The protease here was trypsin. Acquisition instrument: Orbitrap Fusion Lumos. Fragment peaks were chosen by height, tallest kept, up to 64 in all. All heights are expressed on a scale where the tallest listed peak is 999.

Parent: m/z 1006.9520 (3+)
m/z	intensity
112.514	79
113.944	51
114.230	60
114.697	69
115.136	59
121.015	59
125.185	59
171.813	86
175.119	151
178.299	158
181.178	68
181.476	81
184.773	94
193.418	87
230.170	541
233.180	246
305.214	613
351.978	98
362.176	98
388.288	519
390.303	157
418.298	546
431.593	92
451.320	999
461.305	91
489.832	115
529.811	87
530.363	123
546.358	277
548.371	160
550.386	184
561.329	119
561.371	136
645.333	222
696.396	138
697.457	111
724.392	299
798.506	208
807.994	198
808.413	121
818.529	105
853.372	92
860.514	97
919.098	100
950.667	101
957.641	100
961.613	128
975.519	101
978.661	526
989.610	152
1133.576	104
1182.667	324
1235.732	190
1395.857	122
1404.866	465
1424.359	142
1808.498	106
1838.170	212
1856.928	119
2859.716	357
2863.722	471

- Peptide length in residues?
  The peptide is 16 residues long.

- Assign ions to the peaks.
  * 451.320 = y1 +K[+304.2071]
* 550.386 = y2 +V
* 697.457 = y3 +F
* 798.506 = y4 +T
* 1182.667 = y8
* 807.994 = y9 2+ +K[+304.2071]
* 418.298 = b1 +[+304.2071]-I
* 546.358 = b2 +Q
* 978.661 = b3 +K[+304.2071]
* 489.832 = b3 2+
* 1404.866 = b7
* 919.098 = b8 2+ +K[+304.2071]
* 390.303 = a1
* 950.667 = a3
* 305.214 = tag ion

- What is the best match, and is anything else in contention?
  [+304.2071]-IQK[+304.2071]PTLDK[+304.2071]PSAETFVK[+304.2071]
Confidence: 0.99

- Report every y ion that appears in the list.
  y1, y2, y3, y4, y8 and y9.